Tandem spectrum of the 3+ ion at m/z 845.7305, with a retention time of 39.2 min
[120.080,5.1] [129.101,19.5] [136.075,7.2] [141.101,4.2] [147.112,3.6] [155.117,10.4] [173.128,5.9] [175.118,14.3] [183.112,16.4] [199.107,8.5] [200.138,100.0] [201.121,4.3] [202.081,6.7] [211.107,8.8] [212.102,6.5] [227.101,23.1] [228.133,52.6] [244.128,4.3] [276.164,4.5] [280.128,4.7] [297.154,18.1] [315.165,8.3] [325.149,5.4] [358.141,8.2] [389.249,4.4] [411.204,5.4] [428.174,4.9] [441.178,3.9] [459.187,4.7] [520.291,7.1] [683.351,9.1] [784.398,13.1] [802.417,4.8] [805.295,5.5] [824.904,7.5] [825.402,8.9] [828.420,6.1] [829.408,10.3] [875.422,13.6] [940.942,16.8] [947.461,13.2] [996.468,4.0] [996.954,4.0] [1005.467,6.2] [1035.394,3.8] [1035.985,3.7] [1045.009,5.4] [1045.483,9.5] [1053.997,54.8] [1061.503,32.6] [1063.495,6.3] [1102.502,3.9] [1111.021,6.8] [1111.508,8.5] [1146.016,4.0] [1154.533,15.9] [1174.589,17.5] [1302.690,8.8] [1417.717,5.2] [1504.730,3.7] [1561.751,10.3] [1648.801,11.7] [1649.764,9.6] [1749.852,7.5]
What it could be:
* NLSNPEMTSGSDKINYTYMLTR (99%)
Mods: none
Elemental formula: C107H171N29O38S2
Mass error: -3.3 ppm
Share of listed intensity explained: 84%
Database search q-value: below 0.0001
Residues whose order the peaks leave open: N1-L2
Peak identities: 136.075: Imm-Y, 173.128: internal LS-CO, 175.118: y1, 183.112: internal LS-H2O, 199.107: internal PE-CO, 200.138: a2, 201.121: internal LS, 202.081: internal SN, 211.107: b2-NH3, 212.102: internal NP, 227.101: internal PE, 228.133: b2, 244.128: internal DK, 276.164: y2, 297.154: b3-H2O, 315.165: b3, 358.141: internal PEM, 389.249: y3, 411.204: b4-H2O, 428.174: internal SNPE, 459.187: internal PEMT, 520.291: y4, 683.351: y5, 784.398: y6, 824.904: y14++, 825.402: y14++ isotope, 875.422: y15++, 940.942: y16++, 947.461: y7, 996.468: y17-H2O++, 996.954: y17-NH3++, 1005.467: y17++, 1045.483: y18-NH3++, 1053.997: y18++, 1061.503: y8, 1102.502: y19-NH3++, 1111.021: y19++, 1146.016: y20-NH3++, 1154.533: y20++, 1174.589: y9, 1302.690: y10, 1417.717: y11, 1504.730: y12, 1561.751: y13, 1648.801: y14, 1749.852: y15

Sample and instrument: Source organism: Homo sapiens. Sample details: strain: A549; material: cell lysate immunoprecipitate; extract: anti-FLAG immunoprecipitation. The digesting enzyme was trypsin. Acquired on Orbitrap Exploris 480 with HCD.